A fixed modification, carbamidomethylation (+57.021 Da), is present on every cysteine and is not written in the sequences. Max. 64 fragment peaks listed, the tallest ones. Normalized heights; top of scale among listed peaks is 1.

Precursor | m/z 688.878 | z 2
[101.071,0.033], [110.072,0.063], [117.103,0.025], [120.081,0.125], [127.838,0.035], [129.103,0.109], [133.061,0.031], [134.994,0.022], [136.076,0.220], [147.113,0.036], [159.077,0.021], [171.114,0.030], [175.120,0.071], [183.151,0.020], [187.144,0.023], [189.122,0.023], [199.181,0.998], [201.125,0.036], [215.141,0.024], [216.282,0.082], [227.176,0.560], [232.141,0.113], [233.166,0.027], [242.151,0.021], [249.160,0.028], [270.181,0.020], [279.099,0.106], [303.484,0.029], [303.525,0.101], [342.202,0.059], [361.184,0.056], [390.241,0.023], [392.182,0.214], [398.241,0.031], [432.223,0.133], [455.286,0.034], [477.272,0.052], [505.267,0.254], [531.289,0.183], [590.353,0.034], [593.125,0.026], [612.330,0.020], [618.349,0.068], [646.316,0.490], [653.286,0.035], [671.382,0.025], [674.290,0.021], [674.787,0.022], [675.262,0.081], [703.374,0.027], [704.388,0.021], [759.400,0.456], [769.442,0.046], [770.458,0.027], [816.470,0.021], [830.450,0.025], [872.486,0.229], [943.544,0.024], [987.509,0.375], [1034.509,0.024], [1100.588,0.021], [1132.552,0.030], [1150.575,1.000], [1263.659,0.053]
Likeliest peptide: IIYDLIDVAEGR
Reliability: 0.99
Other possibilities: n/a
Elemental formula: C62H101N15O20
Theoretical neutral mass: 1375.7347 Da
Share of listed intensity explained: 79%
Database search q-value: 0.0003
Precursor neutral mass: 1375.741 Da
Fragment annotation:
[101.071,0.033] unassigned, [110.072,0.063] unassigned, [117.103,0.025] unassigned, [120.081,0.125] unassigned, [127.838,0.035] unassigned, [129.103,0.109] unassigned, [133.061,0.031] unassigned, [134.994,0.022] unassigned, [136.076,0.220] immonium Y, [147.113,0.036] unassigned, [159.077,0.021] unassigned, [171.114,0.030] int VA, [175.120,0.071] y1, [183.151,0.020] unassigned, [187.144,0.023] unassigned, [189.122,0.023] unassigned, [199.181,0.998] a2, [201.125,0.036] unassigned, [215.141,0.024] unassigned, [216.282,0.082] unassigned, [227.176,0.560] b2, [232.141,0.113] y2, [233.166,0.027] unassigned, [242.151,0.021] unassigned, [249.160,0.028] unassigned, [270.181,0.020] unassigned, [279.099,0.106] int YD, [303.484,0.029] unassigned, [303.525,0.101] unassigned, [342.202,0.059] int DLI, [361.184,0.056] y3, [390.241,0.023] b3, [392.182,0.214] int IYD, [398.241,0.031] unassigned, [432.223,0.133] y4, [455.286,0.034] unassigned, [477.272,0.052] a4, [505.267,0.254] b4, [531.289,0.183] y5, [590.353,0.034] a5, [593.125,0.026] unassigned, [612.330,0.020] unassigned, [618.349,0.068] b5, [646.316,0.490] y6, [653.286,0.035] unassigned, [671.382,0.025] unassigned, [674.290,0.021] unassigned, [674.787,0.022] unassigned, [675.262,0.081] unassigned, [703.374,0.027] unassigned, [704.388,0.021] unassigned, [759.400,0.456] y7, [769.442,0.046] unassigned, [770.458,0.027] unassigned, [816.470,0.021] unassigned, [830.450,0.025] unassigned, [872.486,0.229] y8, [943.544,0.024] unassigned, [987.509,0.375] y9, [1034.509,0.024] unassigned, [1100.588,0.021] unassigned, [1132.552,0.030] unassigned, [1150.575,1.000] y10, [1263.659,0.053] y11

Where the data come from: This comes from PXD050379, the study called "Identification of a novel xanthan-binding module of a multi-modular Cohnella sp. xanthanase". Taxonomy: Cohnella sp. The sample: strain: 56 VKM B-36720; genome: JAZDQE000000000; material: culture supernatant (secretome); extract: in-gel tryptic digest. The peptides come from proteins digested with trypsin. Instrument: Q Exactive HF (fragmentation by HCD).